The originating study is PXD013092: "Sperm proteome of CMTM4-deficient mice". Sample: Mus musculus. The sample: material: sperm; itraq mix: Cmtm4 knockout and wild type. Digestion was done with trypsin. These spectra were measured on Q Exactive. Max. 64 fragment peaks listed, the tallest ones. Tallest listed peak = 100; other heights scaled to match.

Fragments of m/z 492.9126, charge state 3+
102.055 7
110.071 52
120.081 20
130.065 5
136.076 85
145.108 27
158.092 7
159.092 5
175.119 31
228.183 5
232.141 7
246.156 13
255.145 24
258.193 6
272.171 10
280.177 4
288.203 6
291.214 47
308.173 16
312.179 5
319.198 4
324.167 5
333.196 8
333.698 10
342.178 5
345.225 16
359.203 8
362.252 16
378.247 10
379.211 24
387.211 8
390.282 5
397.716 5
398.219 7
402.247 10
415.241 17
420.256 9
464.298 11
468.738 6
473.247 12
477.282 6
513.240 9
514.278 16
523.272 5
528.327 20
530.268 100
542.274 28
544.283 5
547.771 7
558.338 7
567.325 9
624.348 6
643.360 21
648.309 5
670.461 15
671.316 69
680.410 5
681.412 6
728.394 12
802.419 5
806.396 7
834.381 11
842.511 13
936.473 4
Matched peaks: 175.119 is y1; 272.171 is y2; 359.203 is y3; 473.247 is y4; 530.268 is y5; 308.173 is b1; 379.211 is b2; 542.274 is b3; 671.316 is b4; 834.381 is b5; 158.092 is y1-NH3; 255.145 is y2-NH3; 342.178 is y3-NH3; 513.240 is y5-NH3; 280.177 is a1; 514.278 is a3; 102.055 is E immonium; 136.076 is Y immonium; 145.108 is intact tag
Proposed sequence: [iTRAQ4plex]-YAYEYLGNSPR
Chance of being right: 99%
Lower-ranked matches: -
Modifications: an iTRAQ 4-plex tag on the N-terminus; Formula: C65[13C]3H97N16[15N]O20; Theoretical neutral mass: 1475.7167 Da; Precursor error: -0.5 ppm; Explained intensity: 51%; Cleavages seen: 10 of 10; Measured neutral mass: 1475.716 Da; Order not fixed by the main ion series: none